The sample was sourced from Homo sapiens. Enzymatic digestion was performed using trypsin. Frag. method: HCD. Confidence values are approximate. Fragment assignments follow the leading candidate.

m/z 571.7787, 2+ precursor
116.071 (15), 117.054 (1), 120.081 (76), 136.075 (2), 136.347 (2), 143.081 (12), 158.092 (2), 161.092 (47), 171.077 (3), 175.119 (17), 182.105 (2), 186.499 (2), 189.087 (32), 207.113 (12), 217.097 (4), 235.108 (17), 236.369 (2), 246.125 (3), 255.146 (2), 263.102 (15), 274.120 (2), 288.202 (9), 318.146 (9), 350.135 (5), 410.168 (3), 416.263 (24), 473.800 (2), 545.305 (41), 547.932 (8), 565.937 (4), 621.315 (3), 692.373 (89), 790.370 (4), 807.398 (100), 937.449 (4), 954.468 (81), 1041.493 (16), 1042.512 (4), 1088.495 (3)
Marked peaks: y1 175.119 | y2 288.202 | y3 416.263 | y4 545.305 | y5 692.373 | y6 807.398 | y7 954.468 | y8 1041.493 | b2 189.087 | y1-NH3 158.092 | y6-NH3 790.370 | y7-NH3 937.449 | b2-H2O 171.077 | b3-H2O 318.146 | a2 161.092 | internal SF-CO 207.113 | internal SF-H2O 217.097 | internal SF 235.108 | internal FD 263.102 | internal SFD 350.135 | internal FDF 410.168 | imm F 120.081
Best candidate: TSFDFEQLR (prob. 99%)
Elemental formula: C51H75N13O17 | Matched intensity: 90% | Source protein: Protocadherin alpha-C1 (PCDHAC1, Q9H158) | Residues the ladder does not order: none